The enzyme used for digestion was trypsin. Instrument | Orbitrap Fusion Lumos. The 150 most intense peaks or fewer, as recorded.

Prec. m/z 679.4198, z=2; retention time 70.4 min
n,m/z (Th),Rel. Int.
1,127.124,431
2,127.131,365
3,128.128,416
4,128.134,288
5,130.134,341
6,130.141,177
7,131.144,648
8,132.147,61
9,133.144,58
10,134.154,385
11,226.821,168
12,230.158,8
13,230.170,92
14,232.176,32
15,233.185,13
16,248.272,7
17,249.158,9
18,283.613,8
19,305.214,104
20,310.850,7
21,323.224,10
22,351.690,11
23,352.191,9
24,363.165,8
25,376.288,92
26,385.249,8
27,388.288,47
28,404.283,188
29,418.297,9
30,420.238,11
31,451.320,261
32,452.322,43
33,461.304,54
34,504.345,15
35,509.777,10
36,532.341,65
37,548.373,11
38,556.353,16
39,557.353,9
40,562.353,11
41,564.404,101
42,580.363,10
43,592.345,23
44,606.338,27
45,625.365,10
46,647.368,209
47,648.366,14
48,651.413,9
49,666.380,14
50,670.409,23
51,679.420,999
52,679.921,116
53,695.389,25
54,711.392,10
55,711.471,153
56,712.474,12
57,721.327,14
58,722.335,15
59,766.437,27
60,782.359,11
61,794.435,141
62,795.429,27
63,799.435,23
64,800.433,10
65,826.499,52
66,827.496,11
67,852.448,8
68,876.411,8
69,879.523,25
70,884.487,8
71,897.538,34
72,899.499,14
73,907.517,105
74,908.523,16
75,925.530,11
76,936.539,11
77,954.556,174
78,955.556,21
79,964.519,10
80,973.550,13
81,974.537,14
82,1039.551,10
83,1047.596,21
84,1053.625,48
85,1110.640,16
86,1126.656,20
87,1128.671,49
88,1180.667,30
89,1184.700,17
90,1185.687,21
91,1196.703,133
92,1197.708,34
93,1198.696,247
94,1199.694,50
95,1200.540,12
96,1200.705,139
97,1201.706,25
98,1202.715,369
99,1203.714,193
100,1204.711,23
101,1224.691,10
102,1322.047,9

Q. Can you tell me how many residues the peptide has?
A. Its length is 7 residues.

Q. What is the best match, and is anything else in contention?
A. [+304.2071]-VGADFLK[+304.2071], high

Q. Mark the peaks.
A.
- 127.124: reporter ion
- 127.131: reporter ion
- 128.128: reporter ion
- 128.134: reporter ion
- 130.134: reporter ion
- 130.141: reporter ion
- 131.144: reporter ion
- 132.147: reporter ion
- 133.144: reporter ion
- 134.154: reporter ion
- 305.214: tag ion
- 376.288: a1
- 404.283: b1
- 451.320: y1
- 452.322: y1 13C
- 461.304: b2
- 504.345: a3
- 532.341: b3
- 564.404: y2
- 647.368: b4
- 648.366: b4 13C
- 670.409: p-H2O++
- 679.420: p++
- 679.921: p++ 13C
- 711.471: y3
- 712.474: y3 13C
- 766.437: a5
- 794.435: b5
- 826.499: y4
- 827.496: y4 13C
- 879.523: y5-H2O
- 897.538: y5
- 907.517: b6
- 908.523: b6 13C
- 936.539: y6-H2O
- 954.556: y6
- 955.556: y6 13C

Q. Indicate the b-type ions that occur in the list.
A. b1, b2, b3, b4, b5 and b6.

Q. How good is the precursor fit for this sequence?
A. m/z calculated: 679.4204. Resulting error: -0.9 ppm.

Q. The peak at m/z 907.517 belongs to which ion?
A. Assignment for m/z 907.517: b6, i.e. the first 6 residues (VGADFL), charge 1+.

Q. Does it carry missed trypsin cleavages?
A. No missed cleavages.